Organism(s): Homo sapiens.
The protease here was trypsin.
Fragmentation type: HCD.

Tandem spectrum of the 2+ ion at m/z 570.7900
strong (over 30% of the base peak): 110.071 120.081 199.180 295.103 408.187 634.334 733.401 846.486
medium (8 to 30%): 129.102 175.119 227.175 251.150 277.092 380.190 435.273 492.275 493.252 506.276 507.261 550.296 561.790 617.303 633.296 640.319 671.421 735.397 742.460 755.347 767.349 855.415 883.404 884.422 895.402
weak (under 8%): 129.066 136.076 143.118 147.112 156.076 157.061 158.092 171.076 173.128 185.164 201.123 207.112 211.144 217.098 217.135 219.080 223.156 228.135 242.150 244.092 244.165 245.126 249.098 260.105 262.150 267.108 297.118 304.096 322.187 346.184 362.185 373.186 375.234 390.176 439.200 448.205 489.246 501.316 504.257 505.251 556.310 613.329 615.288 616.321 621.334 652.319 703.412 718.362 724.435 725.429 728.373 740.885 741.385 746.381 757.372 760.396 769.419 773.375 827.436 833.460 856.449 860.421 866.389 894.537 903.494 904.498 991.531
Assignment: [+42.0106]-DHLVQMLSR (prob. 0.90)
Mods: acetylation on the N-terminus
Monoisotopic mass: 1139.5757 Da
Matched intensity: 51%
Bond coverage: 8 of 8
Protein match: NLR family member X1 (NLRX1, Q86UT6)
Organism: Homo sapiens
Assigned peaks:
- 295.10: b2
- 733.40: y6
- 846.49: y7
- 110.07: imm. H
- 634.33: y5
- 408.19: b3
- 175.12: y1
- 277.09: b2-H2O
- 492.28: y8++
- 506.28: y4
- 380.19: a3
- 561.79: prec-H2O++
- 251.15: internal HL
- 507.26: b4
- 617.30: b5-H2O
- 390.18: b3-H2O
- 223.16: internal HL-CO
- 262.15: y2
- 158.09: y1-NH3
- 267.11: a2
- 489.25: b4-H2O
- 228.14: internal VQ
- 375.23: y3
- 616.32: y5-H2O
- 260.11: internal QM
- 201.12: internal LS
- 245.13: y2-NH3
- 173.13: internal LS-CO